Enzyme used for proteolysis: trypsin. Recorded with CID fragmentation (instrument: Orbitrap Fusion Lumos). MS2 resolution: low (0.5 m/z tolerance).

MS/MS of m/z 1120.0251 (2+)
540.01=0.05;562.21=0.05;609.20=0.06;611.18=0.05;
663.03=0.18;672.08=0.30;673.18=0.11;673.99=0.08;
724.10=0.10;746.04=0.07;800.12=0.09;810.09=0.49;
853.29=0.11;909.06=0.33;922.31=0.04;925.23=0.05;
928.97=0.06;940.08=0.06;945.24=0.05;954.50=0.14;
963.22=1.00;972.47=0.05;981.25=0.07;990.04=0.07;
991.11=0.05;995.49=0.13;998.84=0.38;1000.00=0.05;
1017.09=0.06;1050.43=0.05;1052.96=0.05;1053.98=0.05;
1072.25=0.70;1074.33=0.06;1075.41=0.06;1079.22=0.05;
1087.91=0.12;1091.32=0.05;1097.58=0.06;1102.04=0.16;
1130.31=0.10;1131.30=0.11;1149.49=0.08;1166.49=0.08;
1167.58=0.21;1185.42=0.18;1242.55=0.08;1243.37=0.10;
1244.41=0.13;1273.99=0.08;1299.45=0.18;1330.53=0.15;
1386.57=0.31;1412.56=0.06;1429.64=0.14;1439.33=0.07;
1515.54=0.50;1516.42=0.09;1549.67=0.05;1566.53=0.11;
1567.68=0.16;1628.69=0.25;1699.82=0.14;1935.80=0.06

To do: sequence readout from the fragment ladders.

The precursor ion at m/z 1120.0251 carries charge 2+, so its neutral mass is 2238.036 Da.

y series, C-terminal end first, starting from the mass of water plus a proton (19.018):
y 562.21: +543.19 = an unassigned stretch
y 663.03: +100.82 = T
y 810.09: +147.06 = a mass that would fit F, or M(+15.99)
y 909.06: +98.97 = V
y 1072.25: +163.19 = Y
y 1185.42: +113.17 = L/I
y 1299.45: +114.03 = N
y 1386.57: +87.12 = S
y 1515.54: +128.97 = E
y 1628.69: +113.15 = L/I
y 1699.82: +71.13 = A
From the last y ion to the whole peptide (MH+): 539.22 = an unassigned stretch

With a proton (1.007) as the starting point, the b ladder from the N-terminus reads:
b 540.01: +539.00 = an unassigned stretch
b 611.18: +71.17 = A
b 724.10: +112.92 = L/I
b 853.29: +129.19 = E
b 1167.58: +314.29 = a mass that would fit K/Q + W
b 1330.53: +162.95 = Y
b 1429.64: +99.11 = V
b 1935.80: +506.16 = an unassigned stretch
Subtracting water and the last b ion from MH+: 285.23 = a mass that would fit C(+125.05) + G, or E + R, or V + W

The complement of y 562.21 lies 257.96 from b 1935.80: a mass that would fit E + E

Result: <gap 539.00>ALESNLYV<gap 147.06>T<gap 257.96><gap 285.23>, incomplete where a mass is shown. Any L could be I.

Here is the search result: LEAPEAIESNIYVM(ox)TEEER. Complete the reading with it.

539.00 = LEAPE (calculated 539.259)
147.06 = M(ox) (calculated 147.035)
257.96 = EE (calculated 258.085)
285.23 = ER (calculated 285.144)
Calculated mass 2238.036 Da; observed 2238.036 Da.

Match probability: 99%
Assigned peaks:
562.21 y4
663.03 y5
810.09 y6
909.06 y7
1072.25 y8
1185.42 y9
1299.45 y10
1386.57 y11
1515.54 y12
1628.69 y13
1699.82 y14
963.22 y16^2
998.84 y17^2
540.01 b5
611.18 b6
724.10 b7
853.29 b8
1167.58 b11
1330.53 b12
1429.64 b13
1935.80 b17
954.50 y16-H2O^2
990.04 y17-H2O^2
922.31 b9-H2O
1149.49 b11-H2O
1412.56 b13-NH3
1516.42 y12+i